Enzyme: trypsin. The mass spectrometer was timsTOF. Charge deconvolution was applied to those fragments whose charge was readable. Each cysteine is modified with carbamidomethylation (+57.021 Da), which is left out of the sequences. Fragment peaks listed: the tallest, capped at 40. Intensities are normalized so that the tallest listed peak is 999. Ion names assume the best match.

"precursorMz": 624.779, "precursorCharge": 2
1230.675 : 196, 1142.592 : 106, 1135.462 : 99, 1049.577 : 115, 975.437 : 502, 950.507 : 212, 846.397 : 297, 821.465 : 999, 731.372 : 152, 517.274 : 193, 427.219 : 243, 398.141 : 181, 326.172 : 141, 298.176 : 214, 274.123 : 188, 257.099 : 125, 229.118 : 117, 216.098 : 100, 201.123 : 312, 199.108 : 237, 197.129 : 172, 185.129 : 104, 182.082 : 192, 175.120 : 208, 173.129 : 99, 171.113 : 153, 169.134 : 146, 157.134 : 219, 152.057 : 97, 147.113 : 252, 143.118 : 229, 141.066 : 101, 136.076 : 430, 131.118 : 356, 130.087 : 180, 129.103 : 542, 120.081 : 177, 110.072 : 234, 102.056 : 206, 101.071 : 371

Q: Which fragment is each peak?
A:
y1: 175.12
y4: 517.27
y6: 731.37
y7: 846.40
y8: 975.44
y9: 1135.46
b2: 274.12
imm E: 102.06

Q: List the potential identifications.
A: LCEDDVVNER (prob. 99%)

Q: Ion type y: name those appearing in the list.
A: y1, y4, y6, y7, y8 and y9.

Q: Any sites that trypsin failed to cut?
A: No site was missed.

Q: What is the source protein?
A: Ubiquitin-like modifier-activating enzyme 6 (Uba6, Q8C7R4), residues 107 to 116.

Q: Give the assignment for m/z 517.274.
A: The ion y4 gives the peak at m/z 517.274; it corresponds to the last 4 residues (VNER), charge 1+.